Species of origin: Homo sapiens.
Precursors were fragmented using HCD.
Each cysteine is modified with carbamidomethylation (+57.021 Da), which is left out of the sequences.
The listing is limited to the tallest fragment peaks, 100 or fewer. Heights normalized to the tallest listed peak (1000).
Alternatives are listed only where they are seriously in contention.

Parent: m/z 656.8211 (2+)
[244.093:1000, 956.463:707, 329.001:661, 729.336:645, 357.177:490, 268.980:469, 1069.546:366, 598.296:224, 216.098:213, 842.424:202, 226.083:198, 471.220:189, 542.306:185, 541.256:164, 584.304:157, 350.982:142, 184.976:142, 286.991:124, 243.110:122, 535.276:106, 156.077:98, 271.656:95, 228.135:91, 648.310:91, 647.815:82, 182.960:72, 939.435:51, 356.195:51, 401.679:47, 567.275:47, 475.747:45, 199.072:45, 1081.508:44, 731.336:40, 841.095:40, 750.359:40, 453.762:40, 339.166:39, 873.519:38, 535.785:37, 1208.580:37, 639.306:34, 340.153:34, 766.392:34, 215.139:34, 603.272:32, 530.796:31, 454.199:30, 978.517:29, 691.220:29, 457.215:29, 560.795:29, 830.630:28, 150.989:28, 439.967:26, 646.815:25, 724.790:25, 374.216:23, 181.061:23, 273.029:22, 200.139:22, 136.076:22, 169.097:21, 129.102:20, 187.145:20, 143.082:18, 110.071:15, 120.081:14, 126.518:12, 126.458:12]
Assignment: NEINIMNQLSH - high, 99%
Chemical formula: C54H89N17O19S
Explained intensity: 63%
Bond coverage: 8 of 10
From protein: Myosin light chain kinase 3 (MYLK3, Q32MK0)
Order not fixed by the main ion series: N1-E2, N7-Q8
Annotation: 110.071 (imm. H); 156.077 (y1); 200.139 (int IN-28); 216.098 (a2); 226.083 (b2-18); 228.135 (int IN); 243.110 (y2); 244.093 (b2); 339.166 (b3-18); 340.153 (b3-17); 356.195 (y3); 357.177 (b3); 454.199 (b4-17); 471.220 (b4); 535.276 (y9^2); 567.275 (b5-17); 584.304 (b5); 598.296 (y5); 647.815 (prec-18^2); 648.310 (prec-17^2); 729.336 (y6); 842.424 (y7); 939.435 (b8-18); 956.463 (y8); 1069.546 (y9)